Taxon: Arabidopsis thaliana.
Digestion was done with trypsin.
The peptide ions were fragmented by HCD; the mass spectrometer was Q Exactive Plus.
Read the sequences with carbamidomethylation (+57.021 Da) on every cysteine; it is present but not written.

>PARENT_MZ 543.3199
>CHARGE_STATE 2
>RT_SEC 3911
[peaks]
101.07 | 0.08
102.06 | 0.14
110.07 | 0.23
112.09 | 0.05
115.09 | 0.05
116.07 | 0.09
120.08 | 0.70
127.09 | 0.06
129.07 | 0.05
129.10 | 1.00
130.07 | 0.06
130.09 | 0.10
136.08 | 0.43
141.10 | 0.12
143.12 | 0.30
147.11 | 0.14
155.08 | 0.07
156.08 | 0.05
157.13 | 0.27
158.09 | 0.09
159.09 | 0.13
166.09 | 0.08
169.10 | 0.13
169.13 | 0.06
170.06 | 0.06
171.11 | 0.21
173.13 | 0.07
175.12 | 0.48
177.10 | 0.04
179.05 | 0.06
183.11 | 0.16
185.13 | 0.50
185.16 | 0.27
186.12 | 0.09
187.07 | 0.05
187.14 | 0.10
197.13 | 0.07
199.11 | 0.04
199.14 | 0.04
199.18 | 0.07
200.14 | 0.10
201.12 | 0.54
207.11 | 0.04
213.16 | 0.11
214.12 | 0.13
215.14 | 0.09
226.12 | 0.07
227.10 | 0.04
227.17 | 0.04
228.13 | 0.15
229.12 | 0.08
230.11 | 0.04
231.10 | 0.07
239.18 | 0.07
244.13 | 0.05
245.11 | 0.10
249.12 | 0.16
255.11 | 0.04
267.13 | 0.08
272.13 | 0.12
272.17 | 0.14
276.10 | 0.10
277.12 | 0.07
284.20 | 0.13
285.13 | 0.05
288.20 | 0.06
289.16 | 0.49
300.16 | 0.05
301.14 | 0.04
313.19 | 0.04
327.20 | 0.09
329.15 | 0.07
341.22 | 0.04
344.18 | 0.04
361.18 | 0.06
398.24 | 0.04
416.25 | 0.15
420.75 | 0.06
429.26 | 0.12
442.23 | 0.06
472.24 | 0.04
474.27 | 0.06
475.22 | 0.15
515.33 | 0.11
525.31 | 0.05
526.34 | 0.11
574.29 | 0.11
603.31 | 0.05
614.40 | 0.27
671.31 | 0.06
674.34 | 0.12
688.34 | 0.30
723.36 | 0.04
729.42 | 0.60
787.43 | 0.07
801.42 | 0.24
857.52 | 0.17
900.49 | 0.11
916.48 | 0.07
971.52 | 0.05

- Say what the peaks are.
  175.12 (y1) | 288.20 (y2) | 515.33 (y4) | 614.40 (y5) | 729.42 (y6) | 857.52 (y7) | 429.26 (y7(2+)) | 229.12 (b2) | 472.24 (b4) | 158.09 (y1-17) | 420.75 (y7-17(2+)) | 201.12 (a2) | 112.09 (imm(R-17))

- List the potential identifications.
  DLKDVNLIR
Assignment confidence: 98%